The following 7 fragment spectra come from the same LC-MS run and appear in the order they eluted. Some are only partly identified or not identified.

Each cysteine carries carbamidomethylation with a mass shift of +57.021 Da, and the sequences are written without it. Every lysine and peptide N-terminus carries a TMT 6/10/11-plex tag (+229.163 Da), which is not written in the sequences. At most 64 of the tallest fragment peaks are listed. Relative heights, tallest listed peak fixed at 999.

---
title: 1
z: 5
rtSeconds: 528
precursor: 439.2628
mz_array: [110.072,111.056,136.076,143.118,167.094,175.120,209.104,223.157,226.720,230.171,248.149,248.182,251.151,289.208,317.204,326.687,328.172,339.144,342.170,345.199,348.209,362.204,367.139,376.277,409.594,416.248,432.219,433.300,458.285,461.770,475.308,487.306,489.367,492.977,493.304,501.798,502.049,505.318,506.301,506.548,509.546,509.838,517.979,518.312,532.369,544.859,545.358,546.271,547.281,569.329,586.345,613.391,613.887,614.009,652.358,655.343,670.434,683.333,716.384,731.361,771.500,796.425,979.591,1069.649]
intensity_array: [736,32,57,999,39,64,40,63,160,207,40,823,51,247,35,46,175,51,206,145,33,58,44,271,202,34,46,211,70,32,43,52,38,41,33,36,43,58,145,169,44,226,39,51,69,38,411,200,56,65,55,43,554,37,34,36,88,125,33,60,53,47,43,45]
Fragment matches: none made
Candidate peptides: unidentified

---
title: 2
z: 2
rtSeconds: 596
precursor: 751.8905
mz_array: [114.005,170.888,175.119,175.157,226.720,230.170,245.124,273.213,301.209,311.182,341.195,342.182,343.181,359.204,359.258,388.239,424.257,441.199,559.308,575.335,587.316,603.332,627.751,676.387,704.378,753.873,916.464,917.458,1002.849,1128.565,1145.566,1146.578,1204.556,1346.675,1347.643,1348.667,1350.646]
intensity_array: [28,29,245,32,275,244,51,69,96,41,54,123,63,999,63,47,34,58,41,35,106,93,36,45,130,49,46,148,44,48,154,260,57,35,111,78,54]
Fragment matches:
mz,ion
175.119,y(1) +R
359.204,y(3) +PS
587.316,y(5) +LD
301.209,b(1) +A
388.239,b(2) +S
603.332,b(4) +NT
704.378,b(5) +T
916.464,b(7) +PD
245.124,y(2)-17
341.195,y(3)-18
342.182,y(3)-17
273.213,a(1)
575.335,a(4)
676.387,a(5)
441.199,PDLD internal
230.170,cleaved tag
343.181,y(3)-17+i
Candidate peptides:
- ASNTTPDLDPSR 85%
Chemical formula: C59[13C]4H104N17[15N]O24; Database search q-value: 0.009

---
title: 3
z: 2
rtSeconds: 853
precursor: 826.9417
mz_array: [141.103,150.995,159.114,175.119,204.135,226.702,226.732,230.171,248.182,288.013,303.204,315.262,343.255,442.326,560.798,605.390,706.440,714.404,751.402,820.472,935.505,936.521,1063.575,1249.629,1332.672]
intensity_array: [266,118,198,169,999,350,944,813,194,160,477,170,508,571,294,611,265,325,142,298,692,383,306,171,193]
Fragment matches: none made
Candidate peptides: no peptide assigned

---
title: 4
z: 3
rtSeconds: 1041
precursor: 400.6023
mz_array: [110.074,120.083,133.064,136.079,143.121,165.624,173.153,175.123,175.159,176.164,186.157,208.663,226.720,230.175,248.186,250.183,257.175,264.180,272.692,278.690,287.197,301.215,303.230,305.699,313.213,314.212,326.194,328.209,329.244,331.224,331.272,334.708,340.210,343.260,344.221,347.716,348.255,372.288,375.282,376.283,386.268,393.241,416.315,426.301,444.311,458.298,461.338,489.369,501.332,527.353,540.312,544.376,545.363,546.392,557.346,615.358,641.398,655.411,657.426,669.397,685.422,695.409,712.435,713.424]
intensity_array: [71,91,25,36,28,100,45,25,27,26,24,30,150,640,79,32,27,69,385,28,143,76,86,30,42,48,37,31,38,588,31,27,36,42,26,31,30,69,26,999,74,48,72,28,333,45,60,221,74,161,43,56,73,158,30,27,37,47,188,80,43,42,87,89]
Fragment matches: none made
Candidate peptides: unknown

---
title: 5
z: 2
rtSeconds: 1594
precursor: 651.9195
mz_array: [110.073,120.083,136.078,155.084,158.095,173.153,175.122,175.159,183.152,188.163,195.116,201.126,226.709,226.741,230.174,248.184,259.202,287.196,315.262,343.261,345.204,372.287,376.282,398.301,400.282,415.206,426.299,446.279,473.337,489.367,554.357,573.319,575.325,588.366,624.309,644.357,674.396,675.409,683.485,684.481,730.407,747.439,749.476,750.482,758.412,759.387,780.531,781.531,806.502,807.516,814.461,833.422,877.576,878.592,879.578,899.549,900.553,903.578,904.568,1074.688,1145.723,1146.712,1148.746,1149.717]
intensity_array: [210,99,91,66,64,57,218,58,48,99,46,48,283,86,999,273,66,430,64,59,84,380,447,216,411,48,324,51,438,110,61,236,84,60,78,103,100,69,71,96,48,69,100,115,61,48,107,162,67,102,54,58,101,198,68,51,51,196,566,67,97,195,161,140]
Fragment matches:
mz,ion
376.282,y(1) +K
489.367,y(2) +I
806.502,y(5) +GPY
287.196,b(1) +G
400.282,b(2) +L
554.357,b(4) +PG
259.202,a(1)
372.287,a(2)
415.206,PGPY internal
136.078,Y immonium
230.174,cleaved tag
Candidate peptides:
- GLPGPYIK 95%
Chemical formula: C57[13C]8H105N11[15N]2O14; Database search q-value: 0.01

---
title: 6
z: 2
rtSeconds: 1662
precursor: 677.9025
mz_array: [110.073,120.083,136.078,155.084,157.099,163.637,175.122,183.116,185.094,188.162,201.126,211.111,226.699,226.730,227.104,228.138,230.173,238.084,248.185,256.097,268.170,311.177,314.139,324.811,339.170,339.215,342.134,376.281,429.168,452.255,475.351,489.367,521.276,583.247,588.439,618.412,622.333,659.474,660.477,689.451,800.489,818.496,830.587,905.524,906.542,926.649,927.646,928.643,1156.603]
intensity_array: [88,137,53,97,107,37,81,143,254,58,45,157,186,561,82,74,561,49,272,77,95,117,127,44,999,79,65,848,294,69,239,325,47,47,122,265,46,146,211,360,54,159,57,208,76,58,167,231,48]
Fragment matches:
mz,ion
376.281,y(1) +K
489.367,y(2) +L
618.412,y(3) +E
689.451,y(4) +A
818.496,y(5) +E
905.524,y(6) +S
800.489,y(5)-18
136.078,Y immonium
230.173,cleaved tag
906.542,y(6)+i
Candidate peptides:
- YGSEAELK 95%
Chemical formula: C55[13C]8H101N11[15N]2O19; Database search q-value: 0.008

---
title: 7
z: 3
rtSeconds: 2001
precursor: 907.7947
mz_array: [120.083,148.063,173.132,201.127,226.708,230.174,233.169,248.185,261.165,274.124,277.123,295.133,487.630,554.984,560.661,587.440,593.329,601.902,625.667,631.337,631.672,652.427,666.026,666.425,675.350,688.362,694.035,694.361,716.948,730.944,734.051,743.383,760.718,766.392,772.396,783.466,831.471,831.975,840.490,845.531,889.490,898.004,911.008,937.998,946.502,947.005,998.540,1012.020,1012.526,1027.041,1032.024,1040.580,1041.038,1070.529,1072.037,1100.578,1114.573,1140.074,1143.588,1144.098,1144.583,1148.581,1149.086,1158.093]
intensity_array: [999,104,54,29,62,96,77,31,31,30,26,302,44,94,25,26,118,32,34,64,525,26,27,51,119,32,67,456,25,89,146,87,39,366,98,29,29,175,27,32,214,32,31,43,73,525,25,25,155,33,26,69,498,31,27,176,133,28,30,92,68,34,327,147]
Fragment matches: none made
Candidate peptides: unknown

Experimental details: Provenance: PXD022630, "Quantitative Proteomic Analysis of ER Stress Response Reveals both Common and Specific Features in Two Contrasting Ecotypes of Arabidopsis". The analysed material came from Arabidopsis thaliana. Sample conditions: material: whole seedlings. The protease here was trypsin. MS2 spectra: HCD, acquired on Q Exactive.